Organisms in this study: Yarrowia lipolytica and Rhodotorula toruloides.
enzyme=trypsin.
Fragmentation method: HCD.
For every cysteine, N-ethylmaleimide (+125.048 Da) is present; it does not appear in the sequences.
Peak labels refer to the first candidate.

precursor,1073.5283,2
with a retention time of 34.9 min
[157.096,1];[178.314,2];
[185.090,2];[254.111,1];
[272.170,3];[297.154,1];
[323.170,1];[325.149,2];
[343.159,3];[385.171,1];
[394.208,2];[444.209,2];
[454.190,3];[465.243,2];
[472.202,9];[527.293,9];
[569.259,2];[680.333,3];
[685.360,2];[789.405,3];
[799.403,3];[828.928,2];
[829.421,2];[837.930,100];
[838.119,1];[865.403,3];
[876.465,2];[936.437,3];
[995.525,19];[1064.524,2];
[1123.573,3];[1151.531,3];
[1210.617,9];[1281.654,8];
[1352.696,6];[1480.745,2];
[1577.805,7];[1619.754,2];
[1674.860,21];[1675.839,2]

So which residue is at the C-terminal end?
Arginine, symbol R.

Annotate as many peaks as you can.
272.170 → y2 +PR
527.293 → y5 +PAS
685.360 → y7 +GT
799.403 → y8 +N
995.525 → y10 +PV
1123.573 → y11 +Q
1210.617 → y12 +S
1281.654 → y13 +A
1352.696 → y14 +A
1480.745 → y15 +Q
1577.805 → y16 +P
789.405 → y16²⁺
1674.860 → y17 +P
837.930 → y17²⁺
185.090 → b2 +SP
343.159 → b4 +SA
472.202 → b5 +E
569.259 → b6 +P
865.403 → b9 +PQA
936.437 → b10 +A
1151.531 → b12 +SQ
1619.754 → b17
828.928 → y17-H2O²⁺
829.421 → y17-NH3²⁺
254.111 → b3-H2O
325.149 → b4-H2O
454.190 → b5-H2O
157.096 → a2
444.209 → a5
1064.524 → p-H2O²⁺
297.154 → internal-PQA
323.170 → internal-PPQ
385.171 → internal-PSAE
394.208 → internal-PPQA
465.243 → internal-PPQAA

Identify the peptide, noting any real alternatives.
SPSAEPPQAASQPVNGTPASPR
Reliability: very high